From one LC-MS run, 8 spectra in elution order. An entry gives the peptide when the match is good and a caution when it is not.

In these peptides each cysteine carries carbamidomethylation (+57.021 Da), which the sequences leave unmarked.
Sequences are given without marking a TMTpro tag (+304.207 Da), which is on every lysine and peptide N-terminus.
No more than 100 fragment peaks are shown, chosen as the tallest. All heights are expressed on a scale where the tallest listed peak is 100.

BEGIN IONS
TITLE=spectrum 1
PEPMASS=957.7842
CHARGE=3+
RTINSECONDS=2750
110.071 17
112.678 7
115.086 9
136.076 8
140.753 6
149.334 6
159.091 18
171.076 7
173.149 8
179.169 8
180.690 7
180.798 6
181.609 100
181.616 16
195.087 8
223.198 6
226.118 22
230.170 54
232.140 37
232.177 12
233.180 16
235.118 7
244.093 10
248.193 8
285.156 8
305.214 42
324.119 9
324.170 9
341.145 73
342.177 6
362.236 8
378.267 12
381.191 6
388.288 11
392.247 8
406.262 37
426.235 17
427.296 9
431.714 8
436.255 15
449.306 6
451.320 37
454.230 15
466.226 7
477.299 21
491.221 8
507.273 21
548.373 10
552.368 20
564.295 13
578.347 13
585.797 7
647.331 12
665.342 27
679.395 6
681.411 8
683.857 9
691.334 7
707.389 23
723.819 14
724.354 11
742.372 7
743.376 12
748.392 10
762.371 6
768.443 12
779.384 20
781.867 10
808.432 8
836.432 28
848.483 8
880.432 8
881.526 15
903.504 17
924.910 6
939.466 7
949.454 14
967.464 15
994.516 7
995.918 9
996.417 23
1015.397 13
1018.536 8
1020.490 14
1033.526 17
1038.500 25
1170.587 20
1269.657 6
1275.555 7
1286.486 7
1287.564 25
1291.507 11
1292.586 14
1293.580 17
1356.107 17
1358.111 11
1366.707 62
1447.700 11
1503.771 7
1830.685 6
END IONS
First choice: TATEEWGTEDWNEDLSETK and a sodium ion in place of a proton (+21.982 Da), position not fixed by the fragments
Probability correct: 0.90
From protein: Ubiquitin-associated protein 2-like (UBAP2L, Q14157)
Matched peaks: {"cleaved tag": 305.214, "y(1)": 451.320, "b(1)": 406.262, "b(5)": 836.432, "b(4)": 707.389, "b(2)": 477.299, "y(2)": 552.368, "immonium W": 159.091, "y(5)": 881.526, "b(3)": 578.347, "a(1)": 378.267, "y(4)": 768.443, "y(9) 2+": 724.354, "y(9)": 1447.700, "y(10) 2+": 781.867, "a(5)": 808.432, "y(6)": 1018.536, "y(3)": 681.411, "a(2)": 449.306, "a(4)": 679.395}

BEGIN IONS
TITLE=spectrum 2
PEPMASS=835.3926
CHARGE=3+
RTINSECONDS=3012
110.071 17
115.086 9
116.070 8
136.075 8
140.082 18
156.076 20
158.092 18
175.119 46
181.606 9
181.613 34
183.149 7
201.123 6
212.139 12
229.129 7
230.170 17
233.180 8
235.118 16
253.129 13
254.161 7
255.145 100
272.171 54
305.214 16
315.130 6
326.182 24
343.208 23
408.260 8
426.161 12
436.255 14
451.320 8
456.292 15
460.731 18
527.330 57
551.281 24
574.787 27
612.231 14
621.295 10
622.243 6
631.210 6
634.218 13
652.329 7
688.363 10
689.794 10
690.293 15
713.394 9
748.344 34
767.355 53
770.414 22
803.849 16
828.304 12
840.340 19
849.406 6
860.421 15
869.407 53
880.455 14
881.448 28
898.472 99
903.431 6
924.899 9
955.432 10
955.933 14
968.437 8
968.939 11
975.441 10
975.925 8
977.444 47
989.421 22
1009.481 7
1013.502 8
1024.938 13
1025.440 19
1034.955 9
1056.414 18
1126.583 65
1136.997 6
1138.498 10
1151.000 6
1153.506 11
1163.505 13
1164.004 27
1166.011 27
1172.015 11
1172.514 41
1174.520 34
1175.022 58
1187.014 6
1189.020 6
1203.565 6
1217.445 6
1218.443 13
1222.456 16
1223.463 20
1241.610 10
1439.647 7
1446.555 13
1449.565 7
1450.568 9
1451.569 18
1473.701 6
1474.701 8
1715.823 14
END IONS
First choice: MDTDLETMDLDQGGEALAPR with a sodium ion in place of a proton (+21.982 Da); the site is not settled
Probability correct: 0.90
From protein: U5 small nuclear ribonucleoprotein 200 kDa helicase (SNRNP200, O75643)
Matched peaks: {"y(2)-NH3": 255.145, "y(9)": 898.472, "y(11)": 1126.583, "y(5)": 527.330, "y(2)": 272.171, "b(4)": 767.355, "y(16) 2+": 869.407, "y(18) 2+": 977.444, "y(1)": 175.119, "y(14) 2+": 748.344, "y(9)-NH3": 881.448, "b(2)": 551.281, "y(3)-NH3": 326.182, "y(3)": 343.208, "y(8)": 770.414, "y(1)-NH3": 158.092, "cleaved tag": 305.214, "y(4)": 456.292, "b(1)": 436.255, "y(18)-NH3 2+": 968.939, "y(19) 2+": 1034.955, "y(7)": 713.394, "y(10)": 1013.502, "a(1)": 408.260, "y(18)-H2O 2+": 968.437, "b(6)": 1009.481, "y(2)-H2O": 254.161, "b(3)": 652.329, "int GGEA": 315.130}

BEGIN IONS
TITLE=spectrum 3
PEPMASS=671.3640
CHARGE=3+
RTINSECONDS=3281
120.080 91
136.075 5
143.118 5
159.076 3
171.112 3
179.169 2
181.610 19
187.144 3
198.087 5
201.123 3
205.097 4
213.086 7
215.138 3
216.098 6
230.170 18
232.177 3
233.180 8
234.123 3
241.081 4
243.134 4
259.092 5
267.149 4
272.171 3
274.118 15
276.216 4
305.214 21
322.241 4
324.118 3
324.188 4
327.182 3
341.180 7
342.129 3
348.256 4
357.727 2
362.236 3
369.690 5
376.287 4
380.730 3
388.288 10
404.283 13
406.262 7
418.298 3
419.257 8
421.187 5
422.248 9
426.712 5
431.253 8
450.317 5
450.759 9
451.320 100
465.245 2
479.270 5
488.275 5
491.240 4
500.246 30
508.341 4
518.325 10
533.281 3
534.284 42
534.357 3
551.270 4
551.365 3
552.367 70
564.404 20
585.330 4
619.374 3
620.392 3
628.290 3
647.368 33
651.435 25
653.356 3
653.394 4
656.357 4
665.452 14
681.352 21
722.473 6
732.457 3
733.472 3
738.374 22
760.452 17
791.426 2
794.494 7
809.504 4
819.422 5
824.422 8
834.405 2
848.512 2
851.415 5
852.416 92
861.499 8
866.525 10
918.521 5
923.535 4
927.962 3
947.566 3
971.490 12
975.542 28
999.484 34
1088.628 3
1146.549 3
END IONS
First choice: NDFGNFFGSAVTK
Probability correct: 0.99
PTMs: only the fixed ones
Precursor mass error: +2.1 ppm
Intensity explained: 56%
From protein: Zinc finger CCCH domain-containing protein 7A (ZC3H7A, Q8IWR0)
Matched peaks: {"y(1)": 451.320, "b(5)": 852.416, "immonium F": 120.080, "y(2)": 552.367, "b(2)": 534.284, "b(6)": 999.484, "y(3)": 651.435, "b(4)": 738.374, "cleaved tag": 305.214, "b(3)": 681.352, "a(6)": 971.490, "y(6)": 866.525, "a(5)": 824.422, "b(1)": 419.257, "int GSA": 216.098, "y(4)": 722.473, "int AV-CO": 143.118, "int GSA-H2O": 198.087, "y(5)": 809.504, "int FG": 205.097, "y(2)-H2O": 534.357, "a(3)": 653.356, "int AV": 171.112, "b(7)": 1146.549, "int VT": 201.123, "int SA": 159.076, "y(6)-H2O": 848.512, "b(5)-H2O": 834.405}

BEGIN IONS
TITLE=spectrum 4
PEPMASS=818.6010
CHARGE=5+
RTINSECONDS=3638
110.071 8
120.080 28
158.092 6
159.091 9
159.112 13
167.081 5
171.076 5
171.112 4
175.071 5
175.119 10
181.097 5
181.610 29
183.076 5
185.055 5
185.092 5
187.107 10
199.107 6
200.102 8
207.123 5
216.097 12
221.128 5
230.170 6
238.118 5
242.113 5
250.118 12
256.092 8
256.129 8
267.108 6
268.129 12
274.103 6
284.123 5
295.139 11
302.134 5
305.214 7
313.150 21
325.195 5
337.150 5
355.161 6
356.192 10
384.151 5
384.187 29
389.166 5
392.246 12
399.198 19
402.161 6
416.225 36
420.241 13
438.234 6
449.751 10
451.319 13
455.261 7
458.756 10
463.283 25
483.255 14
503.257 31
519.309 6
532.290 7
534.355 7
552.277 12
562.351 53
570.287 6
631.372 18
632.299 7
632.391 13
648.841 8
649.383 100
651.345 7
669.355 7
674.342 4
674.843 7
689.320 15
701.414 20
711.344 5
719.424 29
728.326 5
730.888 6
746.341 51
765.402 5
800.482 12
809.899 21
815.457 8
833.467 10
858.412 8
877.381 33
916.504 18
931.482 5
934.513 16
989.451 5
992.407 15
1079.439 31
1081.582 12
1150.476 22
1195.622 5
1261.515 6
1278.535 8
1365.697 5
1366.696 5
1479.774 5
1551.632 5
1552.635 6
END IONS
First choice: SAVSPSTFNTSIPTNAVSVVSSVDSAQASDMGGESPGSR via the M+1 peak
Probability correct: 0.98
PTMs: only the fixed ones
Intensity explained: 68%
From protein: Lipopolysaccharide-responsive and beige-like anchor protein (LRBA, P50851)
Matched peaks: {"b(4)": 649.383, "b(3)": 562.351, "y(8)": 746.341, "y(4)": 416.225, "y(9)": 877.381, "y(5)": 503.257, "y(11)": 1079.439, "int PTNA": 384.187, "immonium F": 120.080, "b(2)": 463.283, "y(12)": 1150.476, "int PTN": 313.150, "y(4)-NH3": 399.198, "b(4)-H2O": 631.372, "b(7)-H2O": 916.504, "b(7)": 934.513, "y(7)": 689.320, "y(10)": 992.407, "int PTNAV": 483.255, "int VS-CO": 159.112, "b(8)": 1081.582, "int NT": 216.097, "b(1)": 392.246, "int PTN-H2O": 295.139, "int VS": 187.107, "y(1)": 175.119, "b(6)": 833.467, "int DSA-H2O": 256.092, "y(13)": 1278.535, "y(4)-NH3 2+": 200.102, "b(6)-H2O": 815.457, "a(3)": 534.355, "cleaved tag": 305.214, "y(6)": 632.299, "int PT": 199.107, "int DSA": 274.103, "int DSAQ": 402.161, "y(1)-NH3": 158.092, "int PTNAVS": 570.287, "y(16) 13C": 1552.635, "y(13)-NH3": 1261.515, "int SVD": 302.134, "b(11)-H2O 13C": 1366.696, "int PT-H2O": 181.097, "b(9)": 1195.622, "int SSVD": 389.166, "int SP-H2O": 167.081, "y(16)": 1551.632, "y(8)-H2O": 728.326, "int SS": 175.071, "b(12)-NH3": 1479.774, "int SP": 185.092, "int SVD-H2O": 284.123, "b(11)-H2O": 1365.697, "int SPG": 242.113, "int AV": 171.112}

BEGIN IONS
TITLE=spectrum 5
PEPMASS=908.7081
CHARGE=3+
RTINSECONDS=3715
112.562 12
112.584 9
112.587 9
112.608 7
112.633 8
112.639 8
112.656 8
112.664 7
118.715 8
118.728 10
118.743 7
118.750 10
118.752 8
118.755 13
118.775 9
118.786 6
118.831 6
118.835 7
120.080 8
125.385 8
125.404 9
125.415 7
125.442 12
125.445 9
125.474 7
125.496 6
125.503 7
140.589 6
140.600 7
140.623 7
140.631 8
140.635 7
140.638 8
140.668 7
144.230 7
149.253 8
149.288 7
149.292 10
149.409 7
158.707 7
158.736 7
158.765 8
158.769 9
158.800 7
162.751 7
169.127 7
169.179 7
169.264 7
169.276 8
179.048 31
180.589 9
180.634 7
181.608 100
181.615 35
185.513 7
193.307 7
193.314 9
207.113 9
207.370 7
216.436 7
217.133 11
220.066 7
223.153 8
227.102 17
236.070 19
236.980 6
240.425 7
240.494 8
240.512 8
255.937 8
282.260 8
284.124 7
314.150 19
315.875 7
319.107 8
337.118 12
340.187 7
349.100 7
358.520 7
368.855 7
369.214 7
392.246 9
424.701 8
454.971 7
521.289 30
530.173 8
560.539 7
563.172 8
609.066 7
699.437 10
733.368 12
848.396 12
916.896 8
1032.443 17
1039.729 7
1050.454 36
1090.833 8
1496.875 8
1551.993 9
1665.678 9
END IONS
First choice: SEPDDSDPFSFDGPEIMGCTGC
Probability correct: 0.90
PTMs: only the fixed ones
Precursor mass error: +1.0 ppm
Intensity explained: 19%
From protein: Nucleosome assembly protein 1-like 1 (NAP1L1, P55209)
Matched peaks: {"b(7)": 1050.454, "y(1)": 179.048, "b(2)": 521.289, "y(2)": 236.070, "b(7)-H2O": 1032.443, "b(5)": 848.396, "y(3)": 337.118, "b(4)": 733.368, "b(1)": 392.246, "immonium F": 120.080, "y(3)-H2O": 319.107}

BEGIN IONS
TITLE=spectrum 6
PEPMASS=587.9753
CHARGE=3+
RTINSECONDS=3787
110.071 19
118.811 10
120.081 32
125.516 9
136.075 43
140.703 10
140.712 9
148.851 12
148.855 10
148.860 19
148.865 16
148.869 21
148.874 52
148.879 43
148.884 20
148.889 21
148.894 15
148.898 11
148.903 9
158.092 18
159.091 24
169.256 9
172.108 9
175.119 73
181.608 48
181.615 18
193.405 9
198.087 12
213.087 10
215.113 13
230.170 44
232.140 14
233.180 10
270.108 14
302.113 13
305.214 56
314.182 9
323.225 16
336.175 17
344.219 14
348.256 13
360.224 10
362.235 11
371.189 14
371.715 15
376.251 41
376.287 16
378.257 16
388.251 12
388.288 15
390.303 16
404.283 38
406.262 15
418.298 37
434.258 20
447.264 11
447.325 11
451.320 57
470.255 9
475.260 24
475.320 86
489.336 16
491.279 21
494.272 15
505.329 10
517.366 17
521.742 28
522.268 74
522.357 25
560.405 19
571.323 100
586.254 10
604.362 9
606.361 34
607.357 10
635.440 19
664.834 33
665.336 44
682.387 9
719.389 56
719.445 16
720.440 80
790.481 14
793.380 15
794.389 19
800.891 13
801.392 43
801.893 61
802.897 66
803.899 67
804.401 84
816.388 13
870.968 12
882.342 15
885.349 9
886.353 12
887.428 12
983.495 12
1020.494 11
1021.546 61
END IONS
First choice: EGLDWDLIYVGR, carrying a sodium ion in place of a proton (+21.982 Da) at an undetermined site
Probability correct: 0.90
From protein: Procollagen galactosyltransferase 1 (COLGALT1, Q8NBJ5)
Matched peaks: {"y(6)": 720.440, "y(8) 2+": 522.268, "y(1)": 175.119, "b(4)": 719.389, "cleaved tag": 305.214, "y(11) 2+ 13C": 665.336, "immonium Y": 136.075, "y(11) 2+": 664.834, "immonium W": 159.091, "b(2)": 491.279, "b(1)": 434.258, "y(1)-NH3": 158.092, "a(1)": 406.262, "y(4)": 494.272, "y(2)": 232.140, "y(2)-NH3": 215.113, "y(5)": 607.357, "y(3)-NH3": 314.182, "b(3)": 604.362}

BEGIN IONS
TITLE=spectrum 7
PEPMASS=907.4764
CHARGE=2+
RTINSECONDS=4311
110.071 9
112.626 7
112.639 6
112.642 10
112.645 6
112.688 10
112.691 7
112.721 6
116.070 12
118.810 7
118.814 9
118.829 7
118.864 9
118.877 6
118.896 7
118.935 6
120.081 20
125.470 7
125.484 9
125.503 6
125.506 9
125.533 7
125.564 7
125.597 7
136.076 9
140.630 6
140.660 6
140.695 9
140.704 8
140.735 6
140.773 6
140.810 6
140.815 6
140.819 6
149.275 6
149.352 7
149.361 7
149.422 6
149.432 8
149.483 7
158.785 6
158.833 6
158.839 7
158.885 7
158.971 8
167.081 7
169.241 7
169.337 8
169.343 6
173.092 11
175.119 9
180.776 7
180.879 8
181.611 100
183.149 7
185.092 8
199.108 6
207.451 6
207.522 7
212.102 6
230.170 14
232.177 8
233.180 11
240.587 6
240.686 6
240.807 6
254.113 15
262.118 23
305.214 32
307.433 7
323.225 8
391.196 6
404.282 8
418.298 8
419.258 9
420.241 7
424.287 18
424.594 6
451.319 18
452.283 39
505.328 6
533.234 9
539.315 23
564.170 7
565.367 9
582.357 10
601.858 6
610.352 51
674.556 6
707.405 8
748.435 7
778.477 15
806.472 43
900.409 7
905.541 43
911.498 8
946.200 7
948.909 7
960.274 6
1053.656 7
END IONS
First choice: FSAPVVPSSFNFGGP
Probability correct: 0.99
PTMs: only the fixed ones
Precursor mass error: +0.6 ppm
Intensity explained: 34%
From protein: Importin-7 (IPO7, O95373)
Matched peaks: {"b(3)": 610.352, "b(5)": 806.472, "b(6)": 905.541, "b(1)": 452.283, "cleaved tag": 305.214, "int FGG": 262.118, "b(2)": 539.315, "immonium F": 120.081, "a(1)": 424.287, "a(5)": 778.477, "y(1)": 116.070, "y(2)": 173.092, "a(3)": 582.357, "int PSSFN": 533.234, "b(4)": 707.405, "y(3)-H2O": 212.102}

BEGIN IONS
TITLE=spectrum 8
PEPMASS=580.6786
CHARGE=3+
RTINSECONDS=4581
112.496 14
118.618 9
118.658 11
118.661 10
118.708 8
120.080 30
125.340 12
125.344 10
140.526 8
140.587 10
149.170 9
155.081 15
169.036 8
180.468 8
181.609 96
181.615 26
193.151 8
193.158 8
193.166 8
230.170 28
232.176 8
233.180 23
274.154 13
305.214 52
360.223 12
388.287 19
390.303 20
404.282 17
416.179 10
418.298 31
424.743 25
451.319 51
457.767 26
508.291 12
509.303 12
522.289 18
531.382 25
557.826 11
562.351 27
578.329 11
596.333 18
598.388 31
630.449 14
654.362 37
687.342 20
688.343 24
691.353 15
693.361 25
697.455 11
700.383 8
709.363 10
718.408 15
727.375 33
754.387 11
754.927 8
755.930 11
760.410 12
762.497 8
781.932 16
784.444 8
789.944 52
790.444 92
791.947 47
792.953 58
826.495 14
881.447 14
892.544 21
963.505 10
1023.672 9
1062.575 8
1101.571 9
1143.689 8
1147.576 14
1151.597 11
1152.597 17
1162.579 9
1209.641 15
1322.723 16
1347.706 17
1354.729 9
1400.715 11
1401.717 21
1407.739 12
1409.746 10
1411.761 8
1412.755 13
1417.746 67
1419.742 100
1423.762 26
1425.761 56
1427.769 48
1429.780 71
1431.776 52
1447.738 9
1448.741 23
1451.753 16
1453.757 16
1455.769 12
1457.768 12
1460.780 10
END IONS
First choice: IIFVDEVFK, carrying a sodium ion in place of a proton (+21.982 Da) at an undetermined site
Probability correct: 0.40
Close rivals: other, 0.60
Matched peaks: {"cleaved tag": 305.214, "y(1)": 451.319, "y(2)": 598.388, "b(1)": 418.298, "immonium F": 120.080, "y(4) 2+": 424.743, "b(2)": 531.382, "b(5)": 892.544, "a(1)": 390.303, "y(8)": 1322.723, "y(7)": 1209.641, "y(3)": 697.455, "y(5)": 963.505, "y(6)": 1062.575}

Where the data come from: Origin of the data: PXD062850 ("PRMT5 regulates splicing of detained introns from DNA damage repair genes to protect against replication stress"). The sample under study is from Homo sapiens. Experimental condition: material: Merkel cell carcinoma cells. Proteolytic enzyme: trypsin. How were the spectra acquired? On Orbitrap Eclipse, using HCD.